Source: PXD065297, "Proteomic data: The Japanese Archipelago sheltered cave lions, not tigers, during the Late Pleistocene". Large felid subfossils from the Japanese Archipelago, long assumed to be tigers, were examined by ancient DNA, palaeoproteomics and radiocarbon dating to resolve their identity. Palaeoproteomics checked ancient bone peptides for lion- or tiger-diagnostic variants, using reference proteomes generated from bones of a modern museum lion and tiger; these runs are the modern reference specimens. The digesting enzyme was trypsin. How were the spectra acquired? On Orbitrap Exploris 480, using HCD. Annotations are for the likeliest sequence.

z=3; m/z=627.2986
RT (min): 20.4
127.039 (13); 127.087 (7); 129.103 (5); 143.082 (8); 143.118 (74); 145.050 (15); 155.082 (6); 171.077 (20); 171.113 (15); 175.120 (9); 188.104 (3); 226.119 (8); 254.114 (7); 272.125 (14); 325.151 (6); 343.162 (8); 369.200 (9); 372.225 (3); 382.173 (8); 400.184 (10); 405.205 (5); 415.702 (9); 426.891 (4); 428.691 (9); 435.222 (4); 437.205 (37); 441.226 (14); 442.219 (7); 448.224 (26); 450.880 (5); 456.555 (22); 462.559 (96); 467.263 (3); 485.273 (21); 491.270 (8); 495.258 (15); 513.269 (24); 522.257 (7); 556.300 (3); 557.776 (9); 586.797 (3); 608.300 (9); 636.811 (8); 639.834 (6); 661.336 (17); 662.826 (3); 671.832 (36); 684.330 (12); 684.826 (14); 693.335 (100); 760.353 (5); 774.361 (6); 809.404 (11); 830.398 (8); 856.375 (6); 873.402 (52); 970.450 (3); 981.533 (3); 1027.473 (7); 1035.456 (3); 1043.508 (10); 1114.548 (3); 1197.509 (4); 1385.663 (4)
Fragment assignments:
  873.40 y9
  437.21 y9^2
  272.13 a3
  428.69 y9-NH3^2
  343.16 y7-H2O^2
  1027.47 y11
  856.38 y9-NH3
  760.35 y8
  129.10 y1-H2O
  970.45 y10
Assignment: GEP[+15.9949]GPTGIQGPP[+15.9949]GP[+15.9949]AGEEGK
Conf.: 35%